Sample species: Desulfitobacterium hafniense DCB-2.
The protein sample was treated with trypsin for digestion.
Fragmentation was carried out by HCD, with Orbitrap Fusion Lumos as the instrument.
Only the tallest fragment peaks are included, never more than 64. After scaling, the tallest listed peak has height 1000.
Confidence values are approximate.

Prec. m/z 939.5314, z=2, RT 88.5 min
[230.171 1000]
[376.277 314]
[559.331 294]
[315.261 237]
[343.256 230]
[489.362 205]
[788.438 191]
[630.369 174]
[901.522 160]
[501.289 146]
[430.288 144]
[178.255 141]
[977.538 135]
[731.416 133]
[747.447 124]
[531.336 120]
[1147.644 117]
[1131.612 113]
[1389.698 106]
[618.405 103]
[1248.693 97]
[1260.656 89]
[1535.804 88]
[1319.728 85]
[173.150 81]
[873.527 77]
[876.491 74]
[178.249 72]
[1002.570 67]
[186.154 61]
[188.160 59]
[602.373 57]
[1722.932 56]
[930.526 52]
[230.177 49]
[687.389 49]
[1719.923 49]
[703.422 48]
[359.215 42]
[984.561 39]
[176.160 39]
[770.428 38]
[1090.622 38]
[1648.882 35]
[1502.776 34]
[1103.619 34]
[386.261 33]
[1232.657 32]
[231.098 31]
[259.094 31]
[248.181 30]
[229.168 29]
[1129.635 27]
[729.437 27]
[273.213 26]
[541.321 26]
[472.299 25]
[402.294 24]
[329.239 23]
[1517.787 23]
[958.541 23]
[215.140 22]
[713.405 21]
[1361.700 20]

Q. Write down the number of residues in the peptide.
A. 13 residues long.

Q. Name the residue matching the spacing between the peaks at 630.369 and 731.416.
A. Here the gap is 101.047, a match for threonine (T) with its residue mass of 101.048.

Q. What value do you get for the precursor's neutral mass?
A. Applying (m/z − 1.00728) × 2 yields 1877.048 Da.

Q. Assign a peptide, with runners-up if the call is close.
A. (+229.16)-ISEATGLTEEELK(+229.16)
Est. probability: 99%

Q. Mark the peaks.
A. internal LT at 215.14; intact tag at 230.17; internal TE at 231.10; internal EE at 259.09; a_1 at 315.26; b_1 at 343.26; y_1 at 376.28; a_2 at 402.29; b_2 at 430.29; y_2 at 489.36; a_3 at 531.34; b_3-H2O at 541.32; b_3 at 559.33; a_4 at 602.37; y_3 at 618.41; b_4 at 630.37; a_5 at 703.42; b_5-H2O at 713.41; y_4-H2O at 729.44; b_5 at 731.42; y_4 at 747.45; b_6-H2O at 770.43; b_6 at 788.44; a_7 at 873.53; y_5 at 876.49; b_7 at 901.52; precursor-H2O^2 at 930.53; y_6 at 977.54; b_8-H2O at 984.56; b_8 at 1002.57; y_7 at 1090.62; a_9 at 1103.62; y_8-H2O at 1129.64; b_9 at 1131.61; y_8 at 1147.64; a_10 at 1232.66; y_9 at 1248.69; b_10 at 1260.66; y_10 at 1319.73; a_11 at 1361.70; b_11 at 1389.70; b_12 at 1502.78; y_12-H2O at 1517.79; y_12 at 1535.80